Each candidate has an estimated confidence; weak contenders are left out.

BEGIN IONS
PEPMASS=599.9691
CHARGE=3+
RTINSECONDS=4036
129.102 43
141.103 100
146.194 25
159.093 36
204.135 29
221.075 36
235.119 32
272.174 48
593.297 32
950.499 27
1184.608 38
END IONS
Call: LWDAQPHNIEAFTAGK
Certainty: weak
Measured neutral mass: 1796.885 Da
Assignments:
129.10  y(1)-H2O+
159.09  immonium W
204.14  y(2)+
272.17  a(2)+
950.50  y(9)+
1184.61  y(11)+

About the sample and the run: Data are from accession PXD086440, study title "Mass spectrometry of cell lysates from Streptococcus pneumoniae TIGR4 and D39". Species in the dataset: Streptococcus pneumoniae TIGR4 and Streptococcus pneumoniae D39. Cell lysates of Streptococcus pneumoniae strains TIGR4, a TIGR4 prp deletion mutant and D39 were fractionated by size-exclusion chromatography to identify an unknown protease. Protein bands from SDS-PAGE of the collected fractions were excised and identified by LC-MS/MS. Protease for the digest: trypsin. Source instrument: Q Exactive HF.